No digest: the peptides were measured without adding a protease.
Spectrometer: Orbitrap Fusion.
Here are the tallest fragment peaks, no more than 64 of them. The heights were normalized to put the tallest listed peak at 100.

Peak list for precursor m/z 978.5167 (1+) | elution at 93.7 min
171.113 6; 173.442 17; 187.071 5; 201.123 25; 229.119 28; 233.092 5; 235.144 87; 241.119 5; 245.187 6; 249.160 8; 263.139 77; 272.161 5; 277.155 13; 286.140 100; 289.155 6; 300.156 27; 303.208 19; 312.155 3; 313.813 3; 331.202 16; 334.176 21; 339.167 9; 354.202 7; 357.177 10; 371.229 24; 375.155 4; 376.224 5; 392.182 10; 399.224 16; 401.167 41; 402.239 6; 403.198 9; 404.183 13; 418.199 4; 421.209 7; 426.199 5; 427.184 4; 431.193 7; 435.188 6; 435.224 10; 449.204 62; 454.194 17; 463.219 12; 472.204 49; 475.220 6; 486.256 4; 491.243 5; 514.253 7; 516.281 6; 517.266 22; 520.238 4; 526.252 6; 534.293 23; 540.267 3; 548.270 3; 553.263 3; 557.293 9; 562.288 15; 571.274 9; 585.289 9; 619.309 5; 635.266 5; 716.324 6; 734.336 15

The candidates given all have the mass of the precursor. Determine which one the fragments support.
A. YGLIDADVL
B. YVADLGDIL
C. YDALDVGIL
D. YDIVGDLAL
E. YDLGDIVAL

Option B. The b and y ions that match come to 2 for A, 7 for B, 3 for C, 3 for D and 2 for E.

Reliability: 0.99
Interpreted peaks: 235.144 [a2] | 245.187 [y2] | 263.139 [b2] | 286.140 [internal-VAD] | 300.156 [internal-ADL] | 334.176 [b3] | 357.177 [internal-ADLG] | 399.224 [y4-H2O] | 401.167 [internal-DLGD] | 421.209 [a4] | 431.193 [b4-H2O] | 449.204 [b4] | 534.293 [a5] | 562.288 [b5] | 619.309 [b6] | 716.324 [b7-H2O] | 734.336 [b7]